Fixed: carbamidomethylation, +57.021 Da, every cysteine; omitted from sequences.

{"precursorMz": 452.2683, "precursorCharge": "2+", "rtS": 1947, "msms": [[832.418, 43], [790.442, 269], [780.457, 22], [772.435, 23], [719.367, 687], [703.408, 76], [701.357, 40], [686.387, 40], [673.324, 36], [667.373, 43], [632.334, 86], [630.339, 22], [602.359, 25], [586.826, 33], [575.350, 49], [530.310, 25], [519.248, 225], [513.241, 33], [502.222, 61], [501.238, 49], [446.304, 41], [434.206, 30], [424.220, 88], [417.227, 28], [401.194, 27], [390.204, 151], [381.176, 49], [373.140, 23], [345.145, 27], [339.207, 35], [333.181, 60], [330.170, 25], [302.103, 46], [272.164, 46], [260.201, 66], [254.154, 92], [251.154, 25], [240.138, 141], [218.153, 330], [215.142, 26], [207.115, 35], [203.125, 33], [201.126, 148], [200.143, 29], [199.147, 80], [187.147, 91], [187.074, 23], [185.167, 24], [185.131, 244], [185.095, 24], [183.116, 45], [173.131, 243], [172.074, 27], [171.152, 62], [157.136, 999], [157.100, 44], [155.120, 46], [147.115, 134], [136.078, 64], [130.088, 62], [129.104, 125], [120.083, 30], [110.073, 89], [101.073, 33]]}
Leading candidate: ISQESVLK
Estimated confidence: very high, 99%
Modifications: none
Theoretical neutral mass: 902.5073 Da
Mass error: +16.3 ppm
Organism: Carnobacterium divergens
Neutral mass: 902.522 Da
Order taken from the database: S5-V6
Annotation: 790.442 -> y7, 173.131 -> a2, 201.126 -> b2, 147.115 -> y1, 129.104 -> y1-H2O, 703.408 -> y6, 260.201 -> y2, 130.088 -> y1-NH3, 575.350 -> y5, 183.116 -> b2-H2O, 446.304 -> y4, 686.387 -> y6-NH3, 101.073 -> imm. Q, 215.142 -> y4-NH3++, 772.435 -> y7-H2O

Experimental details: Sample conditions: material: bacterial cells; medium: meat simulation medium; time: exponential growth phase. Proteolysis: trypsin. Fragment spectra were generated by HCD and measured on Q Exactive HF-X.